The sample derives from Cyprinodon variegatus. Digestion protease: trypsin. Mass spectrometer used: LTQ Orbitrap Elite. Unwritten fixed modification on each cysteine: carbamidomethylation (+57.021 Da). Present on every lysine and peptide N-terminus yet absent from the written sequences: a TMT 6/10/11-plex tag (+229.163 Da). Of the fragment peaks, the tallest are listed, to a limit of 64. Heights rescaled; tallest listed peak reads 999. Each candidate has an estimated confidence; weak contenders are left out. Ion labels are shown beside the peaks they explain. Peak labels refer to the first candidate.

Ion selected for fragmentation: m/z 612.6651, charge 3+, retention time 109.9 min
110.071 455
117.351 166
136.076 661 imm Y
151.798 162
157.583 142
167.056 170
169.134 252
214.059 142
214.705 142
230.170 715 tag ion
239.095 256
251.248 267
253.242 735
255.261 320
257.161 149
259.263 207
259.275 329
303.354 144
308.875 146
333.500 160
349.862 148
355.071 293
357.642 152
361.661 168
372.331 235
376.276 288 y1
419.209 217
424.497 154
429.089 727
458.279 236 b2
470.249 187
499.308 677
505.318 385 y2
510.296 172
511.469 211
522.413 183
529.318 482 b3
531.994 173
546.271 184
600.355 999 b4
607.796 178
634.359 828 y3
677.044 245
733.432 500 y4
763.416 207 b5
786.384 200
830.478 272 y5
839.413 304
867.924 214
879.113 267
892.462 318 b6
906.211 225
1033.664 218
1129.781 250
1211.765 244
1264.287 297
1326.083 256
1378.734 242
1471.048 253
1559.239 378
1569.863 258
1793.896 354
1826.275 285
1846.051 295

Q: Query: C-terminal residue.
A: Lysine, i.e. K.

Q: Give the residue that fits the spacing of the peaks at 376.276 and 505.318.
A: That is a gap of 129.042, so it matches glutamate (E) (residue mass 129.043).

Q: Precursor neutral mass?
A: (m/z − 1.00728) × 3 = 1834.973 Da.

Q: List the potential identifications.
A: IDAAYENPVEEK
Probability: 0.99

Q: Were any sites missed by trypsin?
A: Missed sites: 0.

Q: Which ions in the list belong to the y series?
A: y1, y2, y3, y4 and y5.